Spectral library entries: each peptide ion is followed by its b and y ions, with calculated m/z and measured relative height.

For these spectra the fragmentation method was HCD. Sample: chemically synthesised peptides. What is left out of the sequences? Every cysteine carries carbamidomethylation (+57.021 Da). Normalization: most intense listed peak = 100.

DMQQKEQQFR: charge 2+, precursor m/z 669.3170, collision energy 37
[175.119] 38 (y(1))
[247.075] 37 (b(2))
[322.187] 23 (y(2))
[375.133] 27 (b(3))
[418.225] 9 (y(6)^2)
[450.246] 27 (y(3))
[578.305] 73 (y(4))
[611.803] 4 (y(9)^2)
[707.347] 100 (y(5))
[760.329] 5 (b(6))
[835.442] 99 (y(6))
[963.501] 81 (y(7))
[1091.559] 30 (y(8))

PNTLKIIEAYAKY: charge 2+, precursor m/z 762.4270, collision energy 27
[182.081] 11 (y(1))
[212.103] 37 (b(2))
[310.176] 100 (y(2))
[313.151] 50 (b(3))
[381.213] 44 (y(3))
[426.235] 33 (b(4))
[455.274] 2 (b(8)^2)
[490.792] 12 (b(9)^2)
[544.277] 15 (y(4))
[549.813] 5 (y(9)^2)
[554.330] 27 (b(5))
[572.324] 15 (b(10)^2)
[607.843] 12 (b(11)^2)
[615.314] 23 (y(5))
[656.879] 10 (y(11)^2)
[667.414] 34 (b(6))
[671.890] 48 (b(12)^2)
[713.901] 23 (y(12)^2)
[744.356] 21 (y(6))
[780.498] 24 (b(7))
[857.440] 26 (y(7))
[909.540] 24 (b(8))
[970.524] 34 (y(8))
[980.578] 32 (b(9))
[1098.619] 34 (y(9))
[1143.641] 46 (b(10))
[1211.703] 10 (y(10))
[1214.678] 80 (b(11))
[1312.751] 10 (y(11))
[1426.794] 2 (y(12))

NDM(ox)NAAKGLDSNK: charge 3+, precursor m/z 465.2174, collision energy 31
[147.113] 19 (y(1))
[230.077] 11 (b(2))
[261.156] 12 (y(2))
[348.188] 36 (y(3))
[377.113] 7 (b(3))
[381.211] 11 (y(7)^2)
[416.730] 20 (y(8)^2)
[452.248] 20 (y(9)^2)
[463.215] 43 (y(4))
[509.270] 31 (y(10)^2)
[562.193] 5 (b(5))
[576.299] 9 (y(5))
[582.788] 21 (y(11)^2)
[633.320] 100 (y(6))
[640.301] 19 (y(12)^2)
[761.415] 15 (y(7))
[832.452] 16 (y(8))
[903.489] 4 (y(9))
[1017.532] 4 (y(10))